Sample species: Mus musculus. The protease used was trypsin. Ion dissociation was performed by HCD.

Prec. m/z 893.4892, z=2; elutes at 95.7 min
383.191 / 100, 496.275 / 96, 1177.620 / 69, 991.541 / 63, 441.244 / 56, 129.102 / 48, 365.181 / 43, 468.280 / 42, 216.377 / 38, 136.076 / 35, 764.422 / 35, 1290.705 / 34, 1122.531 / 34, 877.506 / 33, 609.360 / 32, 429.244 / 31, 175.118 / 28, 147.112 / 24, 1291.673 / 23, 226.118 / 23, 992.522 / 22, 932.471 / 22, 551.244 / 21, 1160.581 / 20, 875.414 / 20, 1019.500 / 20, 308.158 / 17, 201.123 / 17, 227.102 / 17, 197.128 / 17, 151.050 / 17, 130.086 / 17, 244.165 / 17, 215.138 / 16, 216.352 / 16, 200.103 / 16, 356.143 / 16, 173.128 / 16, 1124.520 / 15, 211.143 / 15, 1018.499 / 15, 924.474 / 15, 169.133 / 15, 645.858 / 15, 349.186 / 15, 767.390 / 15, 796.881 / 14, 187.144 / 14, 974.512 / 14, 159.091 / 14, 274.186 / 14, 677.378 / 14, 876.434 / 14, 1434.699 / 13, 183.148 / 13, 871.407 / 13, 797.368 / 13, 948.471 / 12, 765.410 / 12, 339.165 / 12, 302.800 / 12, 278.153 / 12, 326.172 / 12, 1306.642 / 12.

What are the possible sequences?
{"(pyro)-QITGLLWNLSSSDKLK": "secure, 99%"}

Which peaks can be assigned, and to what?
147.112 y1+, 677.378 y6+, 764.422 y7+, 877.506 y8+, 991.541 y9+, 1177.620 y10+, 1290.705 y11+, 645.858 y11++, 326.172 b3+, 383.191 b4+, 496.275 b5+, 609.360 b6+, 129.102 y1-H2O+, 130.086 y1-NH3+, 974.512 y9-NH3+, 1160.581 y10-NH3+, 308.158 b3-H2O+, 365.181 b4-H2O+, 197.128 a2+, 468.280 a5+, 173.128 internal LS-CO, 187.144 internal IT-CO, 201.123 internal LS, 215.138 internal IT, 159.091 imm. W

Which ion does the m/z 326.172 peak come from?
The m/z 326.172 peak is b3+, meaning the first 3 residues (QIT), charge 1+.

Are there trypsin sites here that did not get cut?
Yes, 1: after K14.

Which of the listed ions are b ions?
b3, b4, b5 and b6.